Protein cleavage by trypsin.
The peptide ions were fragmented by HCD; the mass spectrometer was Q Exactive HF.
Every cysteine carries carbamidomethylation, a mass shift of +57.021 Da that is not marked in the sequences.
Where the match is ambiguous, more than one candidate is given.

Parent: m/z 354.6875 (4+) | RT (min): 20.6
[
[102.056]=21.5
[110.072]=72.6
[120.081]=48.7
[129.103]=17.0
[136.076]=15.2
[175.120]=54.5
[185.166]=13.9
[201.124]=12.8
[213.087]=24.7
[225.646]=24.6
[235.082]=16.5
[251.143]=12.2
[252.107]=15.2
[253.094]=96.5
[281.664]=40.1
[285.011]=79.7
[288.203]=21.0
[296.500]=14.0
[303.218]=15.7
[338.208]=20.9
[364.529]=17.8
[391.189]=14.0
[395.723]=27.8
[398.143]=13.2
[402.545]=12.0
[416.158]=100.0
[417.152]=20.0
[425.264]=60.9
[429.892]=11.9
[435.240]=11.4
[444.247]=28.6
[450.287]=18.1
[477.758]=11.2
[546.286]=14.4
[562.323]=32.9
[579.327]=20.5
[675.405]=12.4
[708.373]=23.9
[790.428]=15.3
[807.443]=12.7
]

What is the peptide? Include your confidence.
- DHYLPDLHHLR, probability 0.99

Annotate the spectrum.
416.158 is b3 | 253.094 is b2 | 110.072 is imm(H) | 425.264 is y3 | 175.120 is y1 | 281.664 is y4²⁺ | 562.323 is y4 | 444.247 is y7²⁺ | 395.723 is y6²⁺ | 213.087 is internal PD | 288.203 is y2 | 338.208 is y5²⁺ | 235.082 is b2-H2O | 790.428 is y6 | 136.076 is imm(Y) | 296.500 is y7³⁺ | 398.143 is b3-H2O | 675.405 is y5 | 435.240 is y7-H2O²⁺
Likely co-fragmented peptide: LVNHFVEEFKR (4+), giving 450.287 is y3 | 579.327 is y4 | 708.373 is y5 | 807.443 is y6